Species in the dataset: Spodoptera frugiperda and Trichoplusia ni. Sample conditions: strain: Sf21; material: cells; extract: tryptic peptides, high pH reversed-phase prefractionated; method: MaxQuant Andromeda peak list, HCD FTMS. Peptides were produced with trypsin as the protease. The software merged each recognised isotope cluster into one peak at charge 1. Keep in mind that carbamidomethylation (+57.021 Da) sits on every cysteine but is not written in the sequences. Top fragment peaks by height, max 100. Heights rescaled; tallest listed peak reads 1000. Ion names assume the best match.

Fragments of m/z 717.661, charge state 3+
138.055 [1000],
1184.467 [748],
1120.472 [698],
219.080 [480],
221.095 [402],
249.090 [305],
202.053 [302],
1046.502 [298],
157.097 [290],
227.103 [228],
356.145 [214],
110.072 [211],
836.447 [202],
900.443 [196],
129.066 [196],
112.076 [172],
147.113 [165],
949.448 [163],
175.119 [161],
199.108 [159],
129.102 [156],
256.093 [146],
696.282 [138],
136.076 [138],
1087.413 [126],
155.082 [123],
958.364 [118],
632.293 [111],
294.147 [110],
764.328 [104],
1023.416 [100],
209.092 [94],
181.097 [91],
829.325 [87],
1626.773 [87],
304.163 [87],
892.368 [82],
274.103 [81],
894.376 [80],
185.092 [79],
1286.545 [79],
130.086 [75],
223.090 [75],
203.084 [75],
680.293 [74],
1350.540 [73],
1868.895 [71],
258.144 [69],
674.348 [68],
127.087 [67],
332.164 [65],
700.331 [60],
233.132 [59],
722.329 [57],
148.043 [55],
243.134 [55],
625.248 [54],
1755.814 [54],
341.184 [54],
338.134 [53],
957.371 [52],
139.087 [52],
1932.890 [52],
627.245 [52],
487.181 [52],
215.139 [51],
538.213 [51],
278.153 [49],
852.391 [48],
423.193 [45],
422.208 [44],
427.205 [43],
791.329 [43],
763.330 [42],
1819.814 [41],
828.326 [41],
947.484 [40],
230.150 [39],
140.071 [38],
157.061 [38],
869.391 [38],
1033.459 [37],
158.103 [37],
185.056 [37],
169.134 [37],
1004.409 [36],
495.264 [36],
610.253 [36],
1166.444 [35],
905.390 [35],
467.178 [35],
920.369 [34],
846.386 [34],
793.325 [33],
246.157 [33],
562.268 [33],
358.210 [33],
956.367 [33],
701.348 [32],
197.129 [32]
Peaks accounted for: 110.072: H immonium, 129.102: y1-H2O, 130.086: y1-NH3, 136.076: Y immonium, 147.113: y1, 155.082: b2-CH4SO, 219.080: b2, 258.144: y2-NH3, 332.164: b3, 358.210: y3-CH4SO, 422.208: y3, 495.264: y4-CH4SO, 722.329: b13-H2O++, 836.447: y7-CH4SO, 900.443: y7, 1626.773: y14-CH4SO, 1755.814: y15-CH4SO, 1819.814: y15, 1868.895: y16-CH4SO, 1932.890: y16
What it could be:
- AM(ox)IESSYSTHQPLMHM(ox)QK (prob. 80%)
- AM(ox)IESSYSTHQPLM(ox)HMQK (prob. 10%)
The fragments leave the site open.
Neutral mass: 2149.961 Da